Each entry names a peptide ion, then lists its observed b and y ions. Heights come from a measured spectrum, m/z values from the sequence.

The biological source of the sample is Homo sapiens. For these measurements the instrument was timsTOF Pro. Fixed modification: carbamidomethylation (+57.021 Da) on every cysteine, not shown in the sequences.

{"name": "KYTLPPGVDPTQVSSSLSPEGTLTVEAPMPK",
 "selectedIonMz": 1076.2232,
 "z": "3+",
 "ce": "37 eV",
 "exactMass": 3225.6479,
 "peak_mz": [244.166,375.206,393.213,472.259,506.297,543.296,603.350,649.343,672.339,685.355,698.877,728.871,742.393,757.424,771.407,785.413,785.909,828.929,829.425,856.493,872.445,872.455,885.967,915.961,929.483,965.496,971.520,978.010,985.539,1029.525,1042.531,1068.572,1071.042,1080.049,1086.586,1121.566,1128.575,1143.608,1169.620,1178.108,1186.089,1228.631,1272.650,1278.166,1297.679,1342.687,1361.186,1369.703,1378.205,1396.747,1417.728,1456.735,1492.252,1570.811],
 "RelativeIntensity": [27.4,36.5,27.8,17.4,64.1,30.7,10.4,20.5,12.9,36.1,17.6,28.6,23.0,17.2,19.9,18.3,14.1,16.2,16.4,7.3,40.9,36.1,61.0,19.9,100.0,13.9,7.5,17.4,13.3,12.2,26.6,2.3,14.7,4.8,10.6,13.9,8.1,18.3,17.0,12.9,18.3,7.5,11.8,19.1,2.5,17.0,4.2,21.4,25.5,7.7,3.9,8.5,8.3,8.7],
 "annotation": ["y2","y3","b3","y4","b4","y5","b5","b12^2","y6","y13^2","b13^2","y14^2","b14^2","b7","y7","y15^2","b15^2","y16^2","b16^2","b8","y17^2","y8","b17^2","y18^2","b18^2","y19^2","b9","b19^2","y9","y20^2","b20^2","b10","b21^2","y21^2","y10","b22^2","y22^2","y11","b11","b23^2","y23^2","b24^2","y12","b25^2","b12","b26^2","y27^2","y13","b27^2","b13","y28^2","y14","b29^2","b15"]}

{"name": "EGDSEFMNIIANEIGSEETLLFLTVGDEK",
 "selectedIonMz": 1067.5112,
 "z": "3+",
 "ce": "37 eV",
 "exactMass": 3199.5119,
 "peak_mz": [391.182,448.204,648.320,761.404,908.472,1021.556,1023.409,1207.530],
 "RelativeIntensity": [100.0,81.1,53.7,94.7,70.5,55.8,58.9,80.0],
 "annotation": ["y3","y4","y6","y7","y8","y9","b9","b11"]}

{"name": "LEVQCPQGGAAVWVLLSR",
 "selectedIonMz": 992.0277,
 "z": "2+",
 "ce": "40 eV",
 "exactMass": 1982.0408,
 "peak_mz": [262.151,773.467,855.403,872.535,912.424,943.572,1014.609,1071.631,1111.520,1210.589],
 "RelativeIntensity": [44.2,100.0,51.7,30.8,47.5,30.0,33.3,51.7,67.5,36.7],
 "annotation": ["y2","y6","b7","y7","b8","y8","y9","y10","b11","b12"]}

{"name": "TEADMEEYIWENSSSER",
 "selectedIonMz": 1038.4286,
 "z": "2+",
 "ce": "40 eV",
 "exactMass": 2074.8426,
 "peak_mz": [391.194,417.162,565.258,679.301,806.287,808.343,969.351,994.422,1082.435,1107.506,1270.570],
 "RelativeIntensity": [55.8,52.6,72.6,75.8,100.0,25.3,83.2,27.4,79.0,61.0,9.5],
 "annotation": ["y3","b4","y5","y6","b7","y7","b8","y8","b9","y9","y10"]}

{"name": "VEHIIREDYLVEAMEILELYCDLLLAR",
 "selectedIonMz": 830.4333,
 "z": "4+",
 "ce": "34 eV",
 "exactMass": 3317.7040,
 "peak_mz": [246.156,359.240,366.177,512.268,684.370,700.435,748.891,784.409,849.930,860.466,914.451,970.993,1023.529,1027.535,1092.056,1136.613,1155.579,1265.656],
 "RelativeIntensity": [100.0,77.4,58.2,52.7,58.2,77.4,57.5,67.1,54.1,38.4,70.6,45.9,53.4,71.9,69.2,54.1,29.4,32.9],
 "annotation": ["y2","y3","b3","y8^2","b11^2","y6","b12^2","b13^2","b14^2","y7","b15^2","b16^2","y8","b17^2","b18^2","y9","b9","y10"]}

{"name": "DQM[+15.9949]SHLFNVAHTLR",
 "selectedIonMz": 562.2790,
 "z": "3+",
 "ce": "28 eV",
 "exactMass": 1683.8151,
 "peak_mz": [288.203,299.177,389.251,391.128,405.733,478.160,479.267,495.211,526.310,535.809,544.745,597.347,604.338,615.219,647.854,648.793,696.415,721.372,728.303,810.458,957.526,989.415,1070.611,1159.520],
 "RelativeIntensity": [36.8,48.2,39.7,54.4,25.7,16.5,25.4,36.8,100.0,45.9,45.9,84.2,13.2,22.8,94.1,27.9,12.5,39.7,20.2,17.7,12.9,16.2,22.8,19.8],
 "annotation": ["y2","y5^2","y3","b3","y7^2","b4","y8^2","b8^2","y4","y9^2","b9^2","y5","y10^2","b5","y11^2","b11^2","y6","y12^2","b6","y7","y8","b8","y9","b10"]}

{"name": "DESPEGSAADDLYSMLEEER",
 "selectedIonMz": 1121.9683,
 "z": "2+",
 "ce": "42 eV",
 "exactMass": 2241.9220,
 "peak_mz": [433.204,558.204,562.247,615.226,773.295,959.359,1056.467,1284.578,1628.711],
 "RelativeIntensity": [100.0,80.2,58.3,49.0,53.1,75.0,93.8,52.1,25.0],
 "annotation": ["y3","b5","y4","b6","b8","b10","y8","y10","y14"]}

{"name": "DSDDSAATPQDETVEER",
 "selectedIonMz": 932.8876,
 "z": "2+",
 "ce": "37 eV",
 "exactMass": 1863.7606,
 "peak_mz": [304.162,318.093,433.204,520.152,591.189,662.226,763.274,877.390,988.385,1102.501,1274.586,1432.655],
 "RelativeIntensity": [34.7,100.0,27.5,32.9,60.8,4.1,36.5,46.4,20.7,23.4,10.4,15.8],
 "annotation": ["y2","b3","y3","b5","b6","b7","b8","y7","b10","y9","y11","y13"]}

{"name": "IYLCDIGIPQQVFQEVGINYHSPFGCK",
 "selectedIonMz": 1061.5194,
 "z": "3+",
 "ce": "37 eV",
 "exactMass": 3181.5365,
 "peak_mz": [277.155,390.239,555.245,665.296,778.380,835.402,891.917,948.486,1005.481,1069.510,1109.483,1118.036,1174.578,1336.662],
 "RelativeIntensity": [92.6,61.5,82.2,89.6,88.1,17.8,66.7,51.1,19.3,59.3,25.9,100.0,47.4,7.4],
 "annotation": ["b2","b3","y9^2","b5","b6","b7","y15^2","b8","y17^2","y18^2","y9","y19^2","y20^2","b23^2"]}

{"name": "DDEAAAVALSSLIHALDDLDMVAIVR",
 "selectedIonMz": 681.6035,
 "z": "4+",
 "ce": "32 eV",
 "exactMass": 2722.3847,
 "peak_mz": [231.061,458.309,502.178,557.377,573.215,672.284,688.417,743.321,803.444,934.501,991.043,1031.555],
 "RelativeIntensity": [88.5,80.5,82.3,83.2,90.3,86.7,100.0,73.4,76.1,74.3,70.8,62.0],
 "annotation": ["b2","y4","b5","y5","b6","b7","y6","b8","y7","y17^2","y18^2","y9"]}

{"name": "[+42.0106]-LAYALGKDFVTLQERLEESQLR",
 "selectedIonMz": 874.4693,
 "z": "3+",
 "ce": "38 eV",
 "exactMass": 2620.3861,
 "peak_mz": [511.271,644.336,874.463,874.467,874.471,874.473,1116.603,1167.602],
 "RelativeIntensity": [94.3,13.0,85.9,81.3,50.8,100.0,61.6,54.2],
 "annotation": ["b9^2","y10^2","y7","b8","y14^2","b15^2","y19^2","b20^2"]}

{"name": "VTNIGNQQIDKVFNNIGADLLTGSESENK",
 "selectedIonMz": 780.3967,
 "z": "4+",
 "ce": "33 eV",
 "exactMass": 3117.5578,
 "peak_mz": [717.360,729.391,774.381,954.471,1132.574],
 "RelativeIntensity": [100.0,96.2,72.9,91.0,63.1],
 "annotation": ["y14^2","b13^2","y15^2","y18^2","y21^2"]}

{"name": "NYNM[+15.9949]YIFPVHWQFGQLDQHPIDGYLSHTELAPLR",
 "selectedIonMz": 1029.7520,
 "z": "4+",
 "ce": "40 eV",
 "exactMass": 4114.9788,
 "peak_mz": [385.256,392.156,539.192,569.377,702.255,736.381,799.467,815.339,841.449,936.526,974.008,1023.558,1031.521],
 "RelativeIntensity": [33.7,60.4,45.9,64.6,44.8,67.4,33.1,20.9,11.6,5.2,71.5,23.8,100.0],
 "annotation": ["y3","b3","b4","y5","b5","y13^2","y7","b6","y15^2","y8","y17^2","y9","y18^2"]}